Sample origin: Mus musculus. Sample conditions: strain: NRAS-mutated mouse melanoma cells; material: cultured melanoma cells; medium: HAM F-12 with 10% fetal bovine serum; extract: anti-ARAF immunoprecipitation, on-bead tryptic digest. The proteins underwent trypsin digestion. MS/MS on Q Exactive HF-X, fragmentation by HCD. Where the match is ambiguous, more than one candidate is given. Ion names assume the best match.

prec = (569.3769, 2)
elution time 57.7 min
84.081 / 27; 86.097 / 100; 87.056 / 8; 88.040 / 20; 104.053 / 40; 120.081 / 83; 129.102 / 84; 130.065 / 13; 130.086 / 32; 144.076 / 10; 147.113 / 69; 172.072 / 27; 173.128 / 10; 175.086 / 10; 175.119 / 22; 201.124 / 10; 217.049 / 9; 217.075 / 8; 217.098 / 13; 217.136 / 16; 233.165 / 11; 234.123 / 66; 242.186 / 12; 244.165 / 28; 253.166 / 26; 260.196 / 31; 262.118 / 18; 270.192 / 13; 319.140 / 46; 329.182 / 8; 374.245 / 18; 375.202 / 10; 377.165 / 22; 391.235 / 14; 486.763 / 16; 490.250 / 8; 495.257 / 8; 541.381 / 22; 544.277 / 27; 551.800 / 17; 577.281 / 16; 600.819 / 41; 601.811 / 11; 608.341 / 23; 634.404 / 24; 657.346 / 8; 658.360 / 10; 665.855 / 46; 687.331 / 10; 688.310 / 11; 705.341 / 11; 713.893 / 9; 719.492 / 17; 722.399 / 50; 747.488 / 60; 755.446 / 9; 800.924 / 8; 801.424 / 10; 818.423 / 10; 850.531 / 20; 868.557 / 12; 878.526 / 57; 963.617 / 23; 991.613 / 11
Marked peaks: 175.119 (y1 +R) | 868.557 (y8) | 270.192 (b2 +IR) | 963.617 (b9) | 253.166 (b2-NH3) | 86.097 (Imm-L/I)
Rank 1: IRVTVPALLR
Certainty: 0.35
Observed mass: 1136.739 Da
Likely also present: IRLPPGIMIK (2+), giving 147.113 (y1) | 260.196 (y2) | 391.235 (y3) | 634.404 (b6) | 747.488 (b7) | 755.446 (y7) | 878.526 (b8) | 991.613 (b9)